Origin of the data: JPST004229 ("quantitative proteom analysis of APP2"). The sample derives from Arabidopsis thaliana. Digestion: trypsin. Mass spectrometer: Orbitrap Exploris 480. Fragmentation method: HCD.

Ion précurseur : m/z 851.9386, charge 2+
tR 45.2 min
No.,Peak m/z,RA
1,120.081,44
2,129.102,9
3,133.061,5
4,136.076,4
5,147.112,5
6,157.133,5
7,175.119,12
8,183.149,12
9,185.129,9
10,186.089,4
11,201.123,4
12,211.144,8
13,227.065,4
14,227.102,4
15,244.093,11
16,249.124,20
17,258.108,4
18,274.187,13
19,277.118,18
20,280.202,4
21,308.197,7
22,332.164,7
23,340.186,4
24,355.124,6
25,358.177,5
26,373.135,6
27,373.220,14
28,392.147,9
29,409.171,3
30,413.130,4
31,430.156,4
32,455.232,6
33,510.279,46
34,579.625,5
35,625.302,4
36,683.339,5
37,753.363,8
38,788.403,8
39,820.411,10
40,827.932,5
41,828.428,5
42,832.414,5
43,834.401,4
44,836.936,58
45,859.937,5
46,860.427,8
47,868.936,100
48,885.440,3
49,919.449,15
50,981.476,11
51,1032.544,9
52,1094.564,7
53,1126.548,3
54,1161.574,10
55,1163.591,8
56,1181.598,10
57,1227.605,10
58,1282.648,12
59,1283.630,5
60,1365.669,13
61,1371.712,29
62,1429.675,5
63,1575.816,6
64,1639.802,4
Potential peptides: {"ALM[Oxidation]PIEISGETVGDVR": "99%"}
Modified residues: oxidation on M3; Calculated monoisotopic mass: 1701.8607 Da; Explained intensity: 17%
What each peak is: 175.119 is y1+; 274.187 is y2+; 832.414 is y8+; 919.449 is y9+; 1032.544 is y10+; 1161.574 is y11+; 1371.712 is y13+; 185.129 is b2+; 332.164 is b3+; 1429.675 is b14+; 157.133 is a2+
Looks chimeric with: FEDQEGLPPIM[Oxidation]TSLEVQDHPTR, charge 3, m/z 852.41; its peaks: 277.118 is b2+; 373.220 is y3+; 392.147 is b3+; 510.279 is y4+; 625.302 is y5+; 753.363 is y6+; 981.476 is y8+; 1094.564 is y9+; 1126.548 is b10+; 1181.598 is y10+; 1639.802 is y14+